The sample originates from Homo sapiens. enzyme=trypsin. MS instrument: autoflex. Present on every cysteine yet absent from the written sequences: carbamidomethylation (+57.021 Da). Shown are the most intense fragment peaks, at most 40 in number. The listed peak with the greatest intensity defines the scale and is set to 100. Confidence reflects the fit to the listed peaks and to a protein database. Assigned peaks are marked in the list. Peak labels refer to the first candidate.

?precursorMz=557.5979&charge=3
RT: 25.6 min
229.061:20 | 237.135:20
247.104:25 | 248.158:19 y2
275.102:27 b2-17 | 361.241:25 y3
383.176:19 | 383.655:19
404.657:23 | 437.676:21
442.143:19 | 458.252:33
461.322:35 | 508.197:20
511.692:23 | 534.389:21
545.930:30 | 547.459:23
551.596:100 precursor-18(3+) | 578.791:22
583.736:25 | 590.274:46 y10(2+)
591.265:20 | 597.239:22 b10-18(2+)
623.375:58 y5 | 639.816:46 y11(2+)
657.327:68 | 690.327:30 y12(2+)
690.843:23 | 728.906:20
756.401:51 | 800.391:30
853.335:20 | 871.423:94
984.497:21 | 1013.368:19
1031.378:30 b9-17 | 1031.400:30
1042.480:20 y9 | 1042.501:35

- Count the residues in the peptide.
  A total of 14 residues.

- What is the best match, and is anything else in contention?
    QYTVHGDCSYVLTK, probability 0.99